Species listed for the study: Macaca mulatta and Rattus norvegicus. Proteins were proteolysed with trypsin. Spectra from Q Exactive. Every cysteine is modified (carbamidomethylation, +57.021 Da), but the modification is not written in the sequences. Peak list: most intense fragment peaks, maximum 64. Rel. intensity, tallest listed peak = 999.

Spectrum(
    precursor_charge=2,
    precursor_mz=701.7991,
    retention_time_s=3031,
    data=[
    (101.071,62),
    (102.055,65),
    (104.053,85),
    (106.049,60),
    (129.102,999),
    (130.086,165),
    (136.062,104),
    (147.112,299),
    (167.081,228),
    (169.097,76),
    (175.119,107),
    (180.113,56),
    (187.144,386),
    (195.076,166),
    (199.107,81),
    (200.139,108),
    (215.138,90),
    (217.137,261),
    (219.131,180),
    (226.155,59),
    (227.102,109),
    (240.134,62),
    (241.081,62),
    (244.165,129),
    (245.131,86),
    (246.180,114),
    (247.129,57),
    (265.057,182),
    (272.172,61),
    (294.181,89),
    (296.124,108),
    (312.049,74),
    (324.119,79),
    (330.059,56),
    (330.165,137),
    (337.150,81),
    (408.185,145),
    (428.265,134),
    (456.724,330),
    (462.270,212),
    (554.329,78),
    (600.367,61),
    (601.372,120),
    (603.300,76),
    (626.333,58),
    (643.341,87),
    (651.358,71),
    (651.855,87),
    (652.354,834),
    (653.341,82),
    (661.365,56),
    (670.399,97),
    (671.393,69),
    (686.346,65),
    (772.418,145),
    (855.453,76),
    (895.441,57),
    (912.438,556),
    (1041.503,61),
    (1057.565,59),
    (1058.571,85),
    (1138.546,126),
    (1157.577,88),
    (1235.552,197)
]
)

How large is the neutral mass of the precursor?
Taking the proton mass 1.00728 off the m/z and then multiplying by 2 gives 1401.584 Da.

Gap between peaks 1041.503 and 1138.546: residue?
The gap comes to 97.043. The residue that fits is proline (P), residue mass 97.053.

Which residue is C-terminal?
Arginine (R).

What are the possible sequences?
PS[Phospho]PEPEEEPGVR - 99%

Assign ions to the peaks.
mz,ion
912.44,y8
456.72,y8^2
167.08,b2-H3PO4
265.06,b2
428.27,y4
1138.55,y10
175.12,y1
102.06,imm(E)
686.35,y6
1041.50,y9

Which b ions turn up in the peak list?
b2.